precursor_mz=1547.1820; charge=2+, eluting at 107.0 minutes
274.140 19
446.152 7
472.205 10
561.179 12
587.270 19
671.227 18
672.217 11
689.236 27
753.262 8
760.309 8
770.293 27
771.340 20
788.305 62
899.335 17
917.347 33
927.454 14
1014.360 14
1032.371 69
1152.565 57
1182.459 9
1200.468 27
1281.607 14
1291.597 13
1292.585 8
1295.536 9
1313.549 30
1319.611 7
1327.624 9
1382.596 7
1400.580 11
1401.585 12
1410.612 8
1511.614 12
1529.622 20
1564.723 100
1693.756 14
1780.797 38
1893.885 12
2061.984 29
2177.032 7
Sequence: DGGSEDQVEDPALSEPGEEPQRPSPSEPGT
Probability correct: 0.99
Alternatives: none close
Modifications: none | Chemical formula: C126H193N35O56 | Monoisotopic mass: 3092.3330 Da | Precursor mass error: +5.3 ppm | Explained intensity: 91% | From protein: Protein phosphatase 1 regulatory subunit 1B (PPP1R1B, Q9UD71) | Protein's organism: Homo sapiens
Fragment ions:
* 274.140 = y_3
* 587.270 = y_6
* 927.454 = y_9
* 1152.565 = y_11
* 1281.607 = y_12
* 1564.723 = y_15
* 1693.756 = y_16
* 1780.797 = y_17
* 1893.885 = y_18
* 2061.984 = y_20
* 446.152 = b_5
* 561.179 = b_6
* 689.236 = b_7
* 788.305 = b_8
* 917.347 = b_9
* 1032.371 = b_10
* 1200.468 = b_12
* 1313.549 = b_13
* 1400.580 = b_14
* 1529.622 = b_15
* 1410.612 = b_27²⁺
* 472.205 = y_5-H2O
* 671.227 = b_7-H2O
* 672.217 = b_7-NH3
* 770.293 = b_8-H2O
* 899.335 = b_9-H2O
* 1014.360 = b_10-H2O
* 1182.459 = b_12-H2O
* 1295.536 = b_13-H2O
* 1511.614 = b_15-H2O
* 760.309 = a_8
* 1401.585 = b_14+i

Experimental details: Organism of origin: Homo sapiens. Sample conditions: material: prostate tissue, FFPE radical prostatectomy; extract: whole cell protein extract, FASP digest; method: super-SILAC spike-in, SAX fractionation, Q Exactive. The fragments were produced by HCD.